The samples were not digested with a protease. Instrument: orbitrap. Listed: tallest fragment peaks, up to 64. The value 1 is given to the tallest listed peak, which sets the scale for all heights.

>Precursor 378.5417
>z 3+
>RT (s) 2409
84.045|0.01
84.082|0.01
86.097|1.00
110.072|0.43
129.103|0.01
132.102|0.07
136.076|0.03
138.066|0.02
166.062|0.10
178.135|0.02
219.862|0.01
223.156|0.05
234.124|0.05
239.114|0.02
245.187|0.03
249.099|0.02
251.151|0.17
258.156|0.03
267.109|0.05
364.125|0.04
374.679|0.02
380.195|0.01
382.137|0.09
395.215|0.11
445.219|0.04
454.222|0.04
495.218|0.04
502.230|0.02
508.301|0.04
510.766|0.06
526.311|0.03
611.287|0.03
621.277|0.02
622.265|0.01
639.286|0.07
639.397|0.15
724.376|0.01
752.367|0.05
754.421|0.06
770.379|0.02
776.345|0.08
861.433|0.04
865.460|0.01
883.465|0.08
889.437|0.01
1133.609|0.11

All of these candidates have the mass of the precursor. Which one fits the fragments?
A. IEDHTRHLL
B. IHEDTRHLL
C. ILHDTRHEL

Best fit: B
Count of matched b and y ions: 8 for A, 12 for B and 4 for C.

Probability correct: 0.99
Assignments:
immonium E-H2O	84.045
immonium L/I	86.097
immonium H	110.072
y1	132.102
a2	223.156
int. HE-CO	239.114
y2	245.187
int. HE-H2O	249.099
b2	251.151
int. TR	258.156
int. HE	267.109
int. HED-H2O	364.125
b3	380.195
int. HED	382.137
int. TRH	395.215
b7 2+	445.219
b4	495.218
int. EDTR	502.230
int. TRHL	508.301
y8 2+	510.766
y5	639.397
a6	724.376
b6	752.367
y6	754.421
a7	861.433
y7-H2O	865.460
y7	883.465
b7	889.437
parent	1133.609